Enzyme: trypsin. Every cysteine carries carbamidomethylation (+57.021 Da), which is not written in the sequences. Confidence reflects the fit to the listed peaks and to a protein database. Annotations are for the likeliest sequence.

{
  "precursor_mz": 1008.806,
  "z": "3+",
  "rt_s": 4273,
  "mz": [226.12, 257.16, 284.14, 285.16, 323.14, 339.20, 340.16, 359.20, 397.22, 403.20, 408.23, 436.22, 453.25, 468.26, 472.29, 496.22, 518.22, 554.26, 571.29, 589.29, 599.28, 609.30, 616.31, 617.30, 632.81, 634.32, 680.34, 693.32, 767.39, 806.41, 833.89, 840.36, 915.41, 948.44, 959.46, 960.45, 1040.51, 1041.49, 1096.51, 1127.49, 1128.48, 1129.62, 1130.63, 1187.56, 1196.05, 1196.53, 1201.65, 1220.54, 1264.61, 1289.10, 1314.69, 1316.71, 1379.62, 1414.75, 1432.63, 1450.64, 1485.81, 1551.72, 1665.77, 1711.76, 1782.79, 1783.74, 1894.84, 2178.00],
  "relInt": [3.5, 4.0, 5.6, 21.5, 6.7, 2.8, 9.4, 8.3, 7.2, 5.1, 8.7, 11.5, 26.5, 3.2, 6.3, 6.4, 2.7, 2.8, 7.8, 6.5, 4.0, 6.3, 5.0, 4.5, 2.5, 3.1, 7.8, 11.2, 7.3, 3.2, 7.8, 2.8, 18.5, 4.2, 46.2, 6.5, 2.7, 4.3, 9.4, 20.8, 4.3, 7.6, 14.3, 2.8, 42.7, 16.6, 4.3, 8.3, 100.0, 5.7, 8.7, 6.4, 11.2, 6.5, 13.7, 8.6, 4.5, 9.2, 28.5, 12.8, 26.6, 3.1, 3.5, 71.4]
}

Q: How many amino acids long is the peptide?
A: Peptide length = 27 residues.

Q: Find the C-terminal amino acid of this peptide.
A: It is arginine (R).

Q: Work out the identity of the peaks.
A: 359.20 (y3 +PSR), 472.29 (y4 +L), 959.46 (y8), 1096.51 (y9 +H), 1264.61 (y11 +PA), 632.81 (y11++), 1551.72 (y14 +TAD), 1711.76 (y15 +C), 1782.79 (y16 +A), 948.44 (y17++ +L), 1041.49 (y18++ +W), 1196.05 (y21++ +PDP), 1289.10 (y23++ +SV), 285.16 (b3 +GNL), 634.32 (b6 +YSV), 518.22 (b5-NH3), 616.31 (b6-H2O), 617.30 (b6-NH3), 257.16 (a3), 284.14 (int. PW), 397.22 (int. PWL), 468.26 (int. PWLA), 496.22 (int. PDPW), 609.30 (int. PDPWL), 680.34 (int. PDPWLA)

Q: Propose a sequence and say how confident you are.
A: GNLYSVPDPWLACTADPAHPTCELPSR
Conf.: secure
Other possibilities: none

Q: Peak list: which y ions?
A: y3, y4, y8, y9, y11, y14, y15, y16, y17, y18, y21 and y23.

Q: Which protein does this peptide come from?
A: Uncharacterized protein (SMACR_09311, A0A8S8ZN81), residues 284 to 310.

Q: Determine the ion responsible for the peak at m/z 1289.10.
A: The signal at m/z 1289.10 corresponds to y23++, namely the last 23 residues (SVPDPWLACTADPAHPTCELPSR), charge 2+.